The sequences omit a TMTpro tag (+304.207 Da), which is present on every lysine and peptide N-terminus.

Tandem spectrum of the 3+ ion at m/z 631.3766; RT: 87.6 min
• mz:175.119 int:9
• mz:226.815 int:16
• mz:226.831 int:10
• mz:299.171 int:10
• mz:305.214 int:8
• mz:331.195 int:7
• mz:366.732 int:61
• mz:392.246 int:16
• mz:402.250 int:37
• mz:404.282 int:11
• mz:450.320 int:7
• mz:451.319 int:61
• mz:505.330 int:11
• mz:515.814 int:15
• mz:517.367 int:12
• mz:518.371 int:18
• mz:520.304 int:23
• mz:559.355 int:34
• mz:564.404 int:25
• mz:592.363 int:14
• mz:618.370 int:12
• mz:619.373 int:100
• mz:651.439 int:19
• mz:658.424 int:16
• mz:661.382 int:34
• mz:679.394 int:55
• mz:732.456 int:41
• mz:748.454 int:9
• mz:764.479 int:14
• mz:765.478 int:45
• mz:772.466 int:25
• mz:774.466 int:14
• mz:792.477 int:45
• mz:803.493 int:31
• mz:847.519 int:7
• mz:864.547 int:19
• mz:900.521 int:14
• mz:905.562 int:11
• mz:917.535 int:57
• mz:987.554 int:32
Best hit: SISSLLSQNVSLLAR, 99%
Mods: only the fixed ones; Chemical formula: C76[13C]7H147N21[15N]2O26; Calculated monoisotopic mass: 1891.1063 Da; Error: +0.9 ppm; Explained intensity: 35%; Cleavages seen: 11 of 14; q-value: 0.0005; Protein's organism: Bdellovibrio bacteriovorus; Neutral mass: 1891.108 Da
Matched peaks: b4 = 679.39; b5 = 792.48; b4-H2O = 661.38; y5 = 559.36; y9 = 987.55; y7 = 772.47; b1 = 392.25; y6 = 658.42; b5-H2O = 774.47; b3 = 592.36; a5 = 764.48; y8 = 900.52; b2 = 505.33; b6 = 905.56; y1 = 175.12; whole tag = 305.21

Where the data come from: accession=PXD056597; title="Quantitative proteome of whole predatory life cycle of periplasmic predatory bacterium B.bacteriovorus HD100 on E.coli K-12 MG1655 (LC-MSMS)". Sample origin: Bdellovibrio bacteriovorus HD100. Sample conditions: strain: HD100 and K-12 MG1655; material: cell pellet; genotype: wild type; medium: Ca/HEPES buffer. Proteins were digested with trypsin. MS/MS acquired on Orbitrap Fusion Lumos.